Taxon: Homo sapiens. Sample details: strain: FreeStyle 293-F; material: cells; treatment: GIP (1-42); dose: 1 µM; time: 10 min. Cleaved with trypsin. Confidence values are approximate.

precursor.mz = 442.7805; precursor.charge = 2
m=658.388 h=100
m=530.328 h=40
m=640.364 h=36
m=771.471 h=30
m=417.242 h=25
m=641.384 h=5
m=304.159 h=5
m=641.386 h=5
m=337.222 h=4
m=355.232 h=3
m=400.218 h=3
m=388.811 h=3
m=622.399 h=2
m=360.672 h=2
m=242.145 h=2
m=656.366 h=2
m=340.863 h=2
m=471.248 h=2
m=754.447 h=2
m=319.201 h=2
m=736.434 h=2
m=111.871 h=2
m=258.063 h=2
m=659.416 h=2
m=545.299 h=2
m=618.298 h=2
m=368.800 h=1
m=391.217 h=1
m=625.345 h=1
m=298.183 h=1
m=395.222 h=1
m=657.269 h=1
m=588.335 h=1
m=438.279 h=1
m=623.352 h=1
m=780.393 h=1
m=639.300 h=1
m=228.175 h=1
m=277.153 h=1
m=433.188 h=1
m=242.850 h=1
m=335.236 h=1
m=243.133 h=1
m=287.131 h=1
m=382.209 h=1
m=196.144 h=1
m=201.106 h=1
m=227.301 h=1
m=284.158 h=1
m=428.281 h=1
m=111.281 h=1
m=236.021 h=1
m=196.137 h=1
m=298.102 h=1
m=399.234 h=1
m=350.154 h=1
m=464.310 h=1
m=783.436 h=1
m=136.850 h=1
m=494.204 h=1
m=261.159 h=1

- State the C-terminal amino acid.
  Arginine, written R.

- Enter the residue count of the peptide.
  7 residues.

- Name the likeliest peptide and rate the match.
  LLQIIER
Confidence: 99%

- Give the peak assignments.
  m/z 304.159: y2
m/z 417.242: y3
m/z 530.328: y4
m/z 658.388: y5
m/z 771.471: y6
m/z 355.232: b3
m/z 287.131: y2-NH3
m/z 399.234: y3-H2O
m/z 400.218: y3-NH3
m/z 640.364: y5-H2O
m/z 754.447: y6-NH3
m/z 337.222: b3-H2O
m/z 243.133: IE internal

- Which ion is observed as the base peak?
  Ion y5 is the peak at m/z 658.388: the last 5 residues (QIIER), charge 1+.